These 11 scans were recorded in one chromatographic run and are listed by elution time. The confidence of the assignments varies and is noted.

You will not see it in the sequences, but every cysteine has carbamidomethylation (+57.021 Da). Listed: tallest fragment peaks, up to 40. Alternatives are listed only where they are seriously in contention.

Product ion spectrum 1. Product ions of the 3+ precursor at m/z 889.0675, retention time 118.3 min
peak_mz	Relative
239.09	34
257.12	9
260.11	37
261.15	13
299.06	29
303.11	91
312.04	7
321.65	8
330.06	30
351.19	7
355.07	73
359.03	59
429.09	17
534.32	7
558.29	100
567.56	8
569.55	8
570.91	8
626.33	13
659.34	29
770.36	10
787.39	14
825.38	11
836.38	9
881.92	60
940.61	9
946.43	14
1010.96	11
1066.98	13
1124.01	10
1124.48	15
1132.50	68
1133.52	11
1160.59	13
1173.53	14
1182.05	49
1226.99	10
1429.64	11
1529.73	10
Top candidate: (carb)-MQVDQEEPHVEEQQQQTPAENK
How sure: high, 90%
Other possibilities: nothing close
Theoretical neutral mass: 2664.1722 Da
Organism: Homo sapiens
Order not fixed by the main ion series: M1-Q2, D4-Q5, P8-V10, E11-Q15, P18-E20, N21-K22
Peak assignments: internal QQ at 257.12, y2 at 261.15, b2 at 303.11, y5 at 558.29, y6 at 659.34, y7-NH3 at 770.36, y7 at 787.39, y15 2+ at 881.92, y16 2+ at 946.43, y17 2+ at 1010.96, y19-NH3 2+ at 1124.01, y19 2+ at 1132.50, y20-NH3 2+ at 1173.53, y20 2+ at 1182.05, y12 at 1429.64

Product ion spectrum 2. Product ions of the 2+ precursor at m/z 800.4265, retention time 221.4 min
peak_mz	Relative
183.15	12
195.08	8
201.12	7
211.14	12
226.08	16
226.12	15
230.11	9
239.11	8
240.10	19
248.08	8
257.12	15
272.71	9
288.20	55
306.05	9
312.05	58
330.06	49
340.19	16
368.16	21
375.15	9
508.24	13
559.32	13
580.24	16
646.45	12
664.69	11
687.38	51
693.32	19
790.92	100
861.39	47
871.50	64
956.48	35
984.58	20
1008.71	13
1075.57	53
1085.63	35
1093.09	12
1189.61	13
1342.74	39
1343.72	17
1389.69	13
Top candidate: QQQETLAIQVGDLR with an M+1 precursor
How sure: moderate, 70%
Other possibilities: QQQ(deam)ETLAIQVGDLR (very low, 20%)
Organism: Homo sapiens
Peak assignments, assuming the first: b2-H2O at 239.11, b2-NH3 at 240.10, b2 at 257.12, y2 at 288.20, b3-NH3 at 368.16, y5 at 559.32, y6 at 687.38, p-H2O 2+ at 790.92, y8 at 871.50, y9 at 984.58, y10 at 1085.63, y12 at 1342.74

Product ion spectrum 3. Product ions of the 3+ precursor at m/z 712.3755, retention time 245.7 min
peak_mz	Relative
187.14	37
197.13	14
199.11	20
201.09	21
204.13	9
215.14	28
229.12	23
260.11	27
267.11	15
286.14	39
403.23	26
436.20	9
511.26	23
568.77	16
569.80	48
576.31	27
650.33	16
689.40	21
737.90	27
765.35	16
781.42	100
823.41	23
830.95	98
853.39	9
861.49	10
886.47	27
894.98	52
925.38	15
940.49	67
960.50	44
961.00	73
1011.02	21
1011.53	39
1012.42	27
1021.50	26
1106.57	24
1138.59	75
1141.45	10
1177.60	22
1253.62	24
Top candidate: LTMQVSSLQREPFTIAQGK with an M+1 precursor
How sure: high, 85%
Other possibilities: LTMQ(deam)VSSLQREPFTIAQGK (very low, 5%)
The extra dalton could be deamidation or an isotope peak.
Theoretical neutral mass: 2133.1252 Da
Organism: Homo sapiens
Order not fixed by the main ion series: S7-E11, P12-I15, A16-Q17, G18-K19
Peak assignments, assuming the first: a2 at 187.14, b2-H2O at 197.13, y2 at 204.13, b2 at 215.14, y4 at 403.23, internal QREP at 511.26, y13 2+ at 737.90, y14 2+ at 781.42, y15 2+ at 830.95, y8 at 861.49, y16-NH3 2+ at 886.47, y16 2+ at 894.98, y17 2+ at 960.50, y17 2+ 13C at 961.00, y18 2+ at 1011.02, y18 2+ 13C at 1011.53

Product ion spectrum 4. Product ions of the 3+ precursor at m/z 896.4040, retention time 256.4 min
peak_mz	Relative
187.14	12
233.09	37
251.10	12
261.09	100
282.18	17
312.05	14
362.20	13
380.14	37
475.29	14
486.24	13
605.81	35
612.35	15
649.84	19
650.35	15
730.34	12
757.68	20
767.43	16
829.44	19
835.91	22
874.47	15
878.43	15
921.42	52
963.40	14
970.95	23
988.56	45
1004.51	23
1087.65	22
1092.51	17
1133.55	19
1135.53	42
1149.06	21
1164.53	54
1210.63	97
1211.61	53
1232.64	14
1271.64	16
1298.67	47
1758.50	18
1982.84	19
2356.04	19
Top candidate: MEVGPTMVGDEQSDPELMQHLGASK with an M+1 precursor
How sure: high, 90%
Other possibilities: nothing close
Theoretical neutral mass: 2685.2084 Da
Organism: Homo sapiens
Order not fixed by the main ion series: M1-E2, V3-G4, P5-M7, G9-D14, P15-Q19, G22-K25
Peak assignments: a2 at 233.09, b2 at 261.09, y4 at 362.20, y5 at 475.29, y11 2+ at 605.81, y6 at 612.35, y17 2+ at 921.42, y18 2+ at 970.95, y21 2+ at 1135.53, y11 at 1210.63

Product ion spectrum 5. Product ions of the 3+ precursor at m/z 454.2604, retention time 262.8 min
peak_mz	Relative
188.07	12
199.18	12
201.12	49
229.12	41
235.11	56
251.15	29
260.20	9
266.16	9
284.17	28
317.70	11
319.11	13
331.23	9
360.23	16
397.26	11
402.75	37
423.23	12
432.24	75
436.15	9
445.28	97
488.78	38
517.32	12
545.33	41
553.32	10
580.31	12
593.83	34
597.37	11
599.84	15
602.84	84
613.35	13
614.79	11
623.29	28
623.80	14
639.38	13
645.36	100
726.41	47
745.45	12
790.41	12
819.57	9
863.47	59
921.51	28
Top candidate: (carb)-LDLIHESILHK
How sure: very high, 99%
Other possibilities: nothing close
Theoretical neutral mass: 1359.7510 Da
Organism: Homo sapiens
Order not fixed by the main ion series: S7-I8, H10-K11
Peak assignments: y2-H2O at 266.16, y2 at 284.17, y3 at 397.26, y7-H2O 2+ at 423.23, y7 2+ at 432.24, y8 2+ at 488.78, y9 2+ at 545.33, y10-H2O 2+ at 593.83, y5 at 597.37, y10 2+ at 602.84, y6 at 726.41, y7 at 863.47

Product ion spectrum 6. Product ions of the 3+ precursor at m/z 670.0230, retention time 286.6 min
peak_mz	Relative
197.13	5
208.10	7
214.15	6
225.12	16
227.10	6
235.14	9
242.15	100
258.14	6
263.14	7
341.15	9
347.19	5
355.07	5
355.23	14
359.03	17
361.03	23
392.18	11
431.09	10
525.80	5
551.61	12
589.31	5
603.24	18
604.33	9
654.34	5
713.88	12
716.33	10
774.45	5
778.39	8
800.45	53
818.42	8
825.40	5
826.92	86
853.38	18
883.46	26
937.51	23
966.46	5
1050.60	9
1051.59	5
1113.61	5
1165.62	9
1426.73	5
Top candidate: LQLPENFDIHPVGSLAEK with an M+1 precursor
How sure: high, 90%
Other possibilities: nothing close
Theoretical neutral mass: 2006.0473 Da
Organism: Homo sapiens
Order not fixed by the main ion series: L1-Q2, N6-F7, P11-V12, G13-L15, A16-K18
Peak assignments: internal PV at 197.13, a2 at 214.15, b2-NH3 at 225.12, internal PE at 227.10, b2 at 242.15, y2-H2O at 258.14, internal PEN at 341.15, y3 at 347.19, b3 at 355.23, y10 2+ at 525.80, y15 3+ at 551.61, y16 3+ at 589.31, internal PENFD at 603.24, y6 at 604.33, y13 2+ at 713.88, internal PENFDI at 716.33, y14 2+ at 778.39, y8 at 800.45, y15 2+ at 826.92, y16 2+ at 883.46, y9 at 937.51, y10 at 1050.60, y11 at 1165.62, y13 at 1426.73

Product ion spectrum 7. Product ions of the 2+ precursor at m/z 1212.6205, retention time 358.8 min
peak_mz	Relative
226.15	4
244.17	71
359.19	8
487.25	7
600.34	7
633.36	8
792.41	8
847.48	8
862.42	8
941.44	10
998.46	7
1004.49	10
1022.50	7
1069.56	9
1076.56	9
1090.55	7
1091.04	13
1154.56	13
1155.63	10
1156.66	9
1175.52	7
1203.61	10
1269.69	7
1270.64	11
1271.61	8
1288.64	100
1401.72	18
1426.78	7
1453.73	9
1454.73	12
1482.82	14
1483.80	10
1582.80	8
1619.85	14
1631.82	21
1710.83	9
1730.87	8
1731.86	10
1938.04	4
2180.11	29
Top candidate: IGDYVQQHGGVSLVEQLLQDPK with an M+1 precursor
How sure: high, 90%
Other possibilities: nothing close
Theoretical neutral mass: 2422.2492 Da
Organism: Homo sapiens
Order not fixed by the main ion series: I1-D3, Y4-Q7, G10-V11, S12-V14, P21-K22
Peak assignments: y2-H2O at 226.15, y2 at 244.17, y3 at 359.19, y4 at 487.25, y5 at 600.34, b8 at 941.44, b9 at 998.46, y19 2+ at 1069.56, b20 2+ at 1090.55, b20 2+ 13C at 1091.04, b11 at 1154.56, p-NH3 2+ at 1203.61, y11 at 1269.69, b14 at 1453.73, b14 13C at 1454.73, y14 at 1482.82, b15 at 1582.80, y15 at 1619.85, b16 at 1710.83, y16-NH3 at 1730.87, b20 at 2180.11

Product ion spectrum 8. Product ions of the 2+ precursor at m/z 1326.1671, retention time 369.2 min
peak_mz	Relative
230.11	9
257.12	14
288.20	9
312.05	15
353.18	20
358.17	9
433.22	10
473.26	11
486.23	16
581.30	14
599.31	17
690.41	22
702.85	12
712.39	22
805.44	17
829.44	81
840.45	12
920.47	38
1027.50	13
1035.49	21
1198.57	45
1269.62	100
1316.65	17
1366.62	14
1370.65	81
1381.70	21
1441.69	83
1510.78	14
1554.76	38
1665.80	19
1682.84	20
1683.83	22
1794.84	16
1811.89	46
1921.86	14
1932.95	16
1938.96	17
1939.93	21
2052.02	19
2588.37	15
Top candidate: TQQQLLQQ(deam)QLATAYDDDTTSLLR
How sure: low, 55%
Other possibilities: TQQQLLQQQ(deam)LATAYDDDTTSLLR (very low, 30%); TQQQLLQQQLATAYDDDTTSLLR with an M+1 precursor (very low, 15%)
Organism: Homo sapiens
Peak assignments, assuming the first: b2 at 230.11, internal QQ at 257.12, y2 at 288.20, b3 at 358.17, b4 at 486.23, b5-H2O at 581.30, b5 at 599.31, y6 at 690.41, b6 at 712.39, y7 at 805.44, b7 at 840.45, y8 at 920.47, y9 at 1035.49, y10 at 1198.57, y11 at 1269.62, y12 at 1370.65, y13 at 1441.69, y14 at 1554.76, y15-NH3 at 1665.80, y15 at 1682.84, y15 13C at 1683.83, y16-NH3 at 1794.84, y16 at 1811.89, y17 at 1939.93

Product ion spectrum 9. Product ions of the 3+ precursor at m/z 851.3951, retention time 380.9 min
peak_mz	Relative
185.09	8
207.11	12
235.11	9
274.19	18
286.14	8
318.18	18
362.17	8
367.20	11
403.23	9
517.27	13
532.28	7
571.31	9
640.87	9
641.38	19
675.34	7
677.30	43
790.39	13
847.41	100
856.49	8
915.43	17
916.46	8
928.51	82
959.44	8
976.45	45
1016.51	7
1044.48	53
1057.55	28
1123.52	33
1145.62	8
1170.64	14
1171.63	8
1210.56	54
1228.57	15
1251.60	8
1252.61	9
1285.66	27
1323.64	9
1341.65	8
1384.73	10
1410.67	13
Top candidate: GDIMITHFEPSISFEGLCNEVR with an M+1 precursor
How sure: high, 90%
Other possibilities: nothing close
Theoretical neutral mass: 2550.1883 Da
Organism: Homo sapiens
Order not fixed by the main ion series: G1-I3, M4-F8, V21-R22
Peak assignments: internal PS at 185.09, internal SF-CO at 207.11, internal SF at 235.11, y2 at 274.19, b3 at 286.14, y3 at 403.23, y4 at 517.27, internal PSISF at 532.28, y5 at 677.30, y6 at 790.39, y7 at 847.41, b8 at 915.43, y8 at 976.45, b9 at 1044.48, y9 at 1123.52, y10 at 1210.56, b11 at 1228.57, y11 at 1323.64, b12 at 1341.65, y12 at 1410.67

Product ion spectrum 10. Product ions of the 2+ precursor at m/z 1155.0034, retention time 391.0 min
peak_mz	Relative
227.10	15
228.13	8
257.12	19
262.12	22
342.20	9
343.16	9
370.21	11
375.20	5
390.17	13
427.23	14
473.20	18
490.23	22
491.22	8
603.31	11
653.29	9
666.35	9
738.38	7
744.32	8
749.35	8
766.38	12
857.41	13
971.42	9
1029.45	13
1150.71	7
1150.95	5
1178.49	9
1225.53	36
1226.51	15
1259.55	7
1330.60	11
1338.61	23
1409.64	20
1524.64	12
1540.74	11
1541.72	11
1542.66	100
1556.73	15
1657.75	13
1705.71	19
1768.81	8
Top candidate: FNLDLYPDATEGDLYTDMSK with an M+1 precursor
How sure: high, 90%
Other possibilities: nothing close
Theoretical neutral mass: 2307.0253 Da
Organism: Homo sapiens
Order not fixed by the main ion series: F1-N2, P7-D8, T10-E11, G12-D13, Y15-K20
Peak assignments: internal NL at 228.13, b2 at 262.12, internal LDL at 342.20, internal NLD at 343.16, b3 at 375.20, b4-NH3 at 473.20, b4 at 490.23, b5 at 603.31, y6 at 744.32, b6-NH3 at 749.35, b6 at 766.38, y7 at 857.41, y9 at 1029.45, y11 at 1259.55, y12 at 1330.60, y14-H2O at 1524.64, y14 at 1542.66, y15 at 1705.71

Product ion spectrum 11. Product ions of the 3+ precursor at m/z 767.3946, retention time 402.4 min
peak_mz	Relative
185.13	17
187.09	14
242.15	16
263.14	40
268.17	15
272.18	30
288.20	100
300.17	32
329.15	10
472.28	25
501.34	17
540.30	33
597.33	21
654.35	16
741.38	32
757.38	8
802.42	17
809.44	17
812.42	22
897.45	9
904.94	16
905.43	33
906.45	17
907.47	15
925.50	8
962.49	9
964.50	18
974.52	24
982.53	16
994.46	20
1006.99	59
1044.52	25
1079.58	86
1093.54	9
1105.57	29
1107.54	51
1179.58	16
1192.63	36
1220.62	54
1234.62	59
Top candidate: FRWENNFLIPGLASGPPDLR with an M+1 precursor
How sure: high, 90%
Other possibilities: nothing close
Theoretical neutral mass: 2298.1909 Da
Organism: Homo sapiens
Order not fixed by the main ion series: F1-F7, P16-D18, L19-R20
Peak assignments: internal LA at 185.13, internal GLA at 242.15, internal IPG at 268.17, y2 at 288.20, y11 2+ at 540.30, y5 at 597.33, y6 at 654.35, y7 at 741.38, y8 at 812.42, y9 at 925.50, y10 at 982.53, b7 at 994.46, y11 at 1079.58, b8 at 1107.54, a9 at 1192.63, b9 at 1220.62

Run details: The biological source of the sample is Homo sapiens. Sample details: material: cell lysate tryptic digest; method: 1D RP UHPLC-MS/MS, 600 min gradient. Enzymatic digestion was performed using trypsin. Fragmentation | HCD.